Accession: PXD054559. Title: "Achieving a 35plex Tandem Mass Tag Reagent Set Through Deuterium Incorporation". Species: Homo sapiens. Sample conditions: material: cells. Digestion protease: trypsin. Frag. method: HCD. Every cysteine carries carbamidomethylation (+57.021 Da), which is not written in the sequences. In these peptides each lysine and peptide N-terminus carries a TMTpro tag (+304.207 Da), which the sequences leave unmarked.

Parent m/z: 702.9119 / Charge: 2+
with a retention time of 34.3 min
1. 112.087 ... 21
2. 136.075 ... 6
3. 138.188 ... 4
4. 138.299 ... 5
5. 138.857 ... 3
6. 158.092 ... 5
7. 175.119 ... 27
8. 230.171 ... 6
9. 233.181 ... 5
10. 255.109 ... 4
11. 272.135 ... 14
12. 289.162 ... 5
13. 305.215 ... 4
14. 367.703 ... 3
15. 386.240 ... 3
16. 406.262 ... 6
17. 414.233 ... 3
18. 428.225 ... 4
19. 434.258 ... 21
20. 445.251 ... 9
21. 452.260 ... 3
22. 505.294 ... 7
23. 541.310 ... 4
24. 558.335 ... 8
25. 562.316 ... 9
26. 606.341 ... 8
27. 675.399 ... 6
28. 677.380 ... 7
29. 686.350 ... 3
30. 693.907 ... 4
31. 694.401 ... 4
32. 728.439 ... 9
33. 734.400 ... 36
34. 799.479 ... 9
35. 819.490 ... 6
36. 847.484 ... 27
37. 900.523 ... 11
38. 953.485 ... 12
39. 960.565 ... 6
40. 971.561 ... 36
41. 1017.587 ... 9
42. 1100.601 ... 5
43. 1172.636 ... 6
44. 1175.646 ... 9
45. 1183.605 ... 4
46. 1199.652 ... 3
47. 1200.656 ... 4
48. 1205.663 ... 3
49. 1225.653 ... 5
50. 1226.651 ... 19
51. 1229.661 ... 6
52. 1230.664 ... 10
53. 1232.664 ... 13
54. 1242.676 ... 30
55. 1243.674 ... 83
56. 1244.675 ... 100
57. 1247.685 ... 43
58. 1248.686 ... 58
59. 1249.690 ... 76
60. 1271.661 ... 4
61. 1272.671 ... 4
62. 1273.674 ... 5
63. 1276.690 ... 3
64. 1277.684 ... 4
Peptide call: EATAGIIGVNR - 99%
PTMs: only the fixed ones; Formula: C54[13C]7H106N16[15N]2O19; Intensity explained: 35%; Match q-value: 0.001; Organism: Homo sapiens; Termini: one end was not made by the enzyme; Residues the ladder does not order: none
Matched peaks: 734.400 is b5, 971.561 is y10, 847.484 is b6, 175.119 is y1, 434.258 is b1, 112.087 is Imm-R-NH3, 272.135 is y2-NH3, 900.523 is y9, 799.479 is y8, 445.251 is y4, 1017.587 is b8, 728.439 is y7, 606.341 is b3, 558.335 is y5, 505.294 is b2, 677.380 is b4, 960.565 is b7, 819.490 is a6, 406.262 is a1, 289.162 is y2, 158.092 is y1-NH3, 694.401 is p-NH3^2+, 428.225 is y4-NH3, 305.215 is tag ion, 541.310 is y5-NH3, 693.907 is p-H2O^2+